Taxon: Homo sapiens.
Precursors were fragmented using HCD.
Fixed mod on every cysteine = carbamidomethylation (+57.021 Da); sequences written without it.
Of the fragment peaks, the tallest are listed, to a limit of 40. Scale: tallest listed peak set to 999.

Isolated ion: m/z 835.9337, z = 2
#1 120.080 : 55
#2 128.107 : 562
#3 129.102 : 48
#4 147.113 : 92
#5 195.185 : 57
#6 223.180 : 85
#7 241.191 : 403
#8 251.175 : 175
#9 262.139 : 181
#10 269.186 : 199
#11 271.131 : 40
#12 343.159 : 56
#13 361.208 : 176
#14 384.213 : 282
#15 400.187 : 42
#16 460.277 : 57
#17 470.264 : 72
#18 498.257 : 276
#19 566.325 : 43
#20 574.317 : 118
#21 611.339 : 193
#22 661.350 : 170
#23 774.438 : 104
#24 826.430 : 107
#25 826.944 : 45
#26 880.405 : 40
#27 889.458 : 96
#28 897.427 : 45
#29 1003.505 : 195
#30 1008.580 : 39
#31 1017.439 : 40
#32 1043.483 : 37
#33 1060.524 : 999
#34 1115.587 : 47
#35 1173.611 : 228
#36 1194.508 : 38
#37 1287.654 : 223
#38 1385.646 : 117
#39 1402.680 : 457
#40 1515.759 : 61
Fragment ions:
y1	147.11
y2	262.14
y3	361.21
y4	460.28
y5	574.32
y6	661.35
y7	774.44
y8	889.46
y9	1003.51
y10	1060.52
y11	1173.61
y12	1287.65
y13	1402.68
y14	1515.76
b2	269.19
b3	384.21
b4	498.26
b5	611.34
b8	897.43
y1-H2O	129.10
y13-NH3	1385.65
b2-H2O	251.18
b8-NH3	880.41
a1	128.11
a2	241.19
a4	470.26
int. LDN	343.16
Leading candidate: [Acetyl]-LLDNLGNDLSNVVDK [very strong]
Formula: C71H119N19O27
Explained intensity: 89%
Source protein: BPI fold-containing family A member 2 (BPIFA2, Q96DR5)
Protein positions: 21-35
Protein's organism: Homo sapiens
Precursor neutral mass: 1669.853 Da